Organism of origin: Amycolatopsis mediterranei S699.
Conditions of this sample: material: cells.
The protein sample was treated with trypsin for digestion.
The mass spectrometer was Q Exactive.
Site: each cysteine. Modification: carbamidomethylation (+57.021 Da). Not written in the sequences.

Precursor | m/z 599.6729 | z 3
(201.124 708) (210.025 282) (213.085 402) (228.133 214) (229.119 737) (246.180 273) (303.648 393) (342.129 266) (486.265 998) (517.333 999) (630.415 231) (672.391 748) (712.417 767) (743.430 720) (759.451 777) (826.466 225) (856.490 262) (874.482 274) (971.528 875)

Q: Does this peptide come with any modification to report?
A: No reportable modification.

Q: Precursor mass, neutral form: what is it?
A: The m/z less the proton mass (1.00728), all multiplied by 3, is 1795.997 Da.

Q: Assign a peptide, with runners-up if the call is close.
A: KDELLLNPDELAVTVK 99%

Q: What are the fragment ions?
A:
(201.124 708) [int(VT)] (210.025 282) [?] (213.085 402) [int(PD)] (228.133 214) [int(LN)] (229.119 737) [?] (246.180 273) [y2] (303.648 393) [?] (342.129 266) [int(PDE)] (486.265 998) [b4] (517.333 999) [y5] (630.415 231) [y6] (672.391 748) [?] (712.417 767) [b6] (743.430 720) [?] (759.451 777) [y7] (826.466 225) [b7] (856.490 262) [y8-H2O] (874.482 274) [y8] (971.528 875) [y9]

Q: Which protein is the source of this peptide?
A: Transcription termination factor Rho (rho, A0A9R0P577), residues 607 to 622.

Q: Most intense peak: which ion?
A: mz=517.333; ion=y5; description=the last 5 residues (AVTVK), charge 1+

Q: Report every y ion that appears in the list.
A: y2, y5, y6, y7, y8 and y9.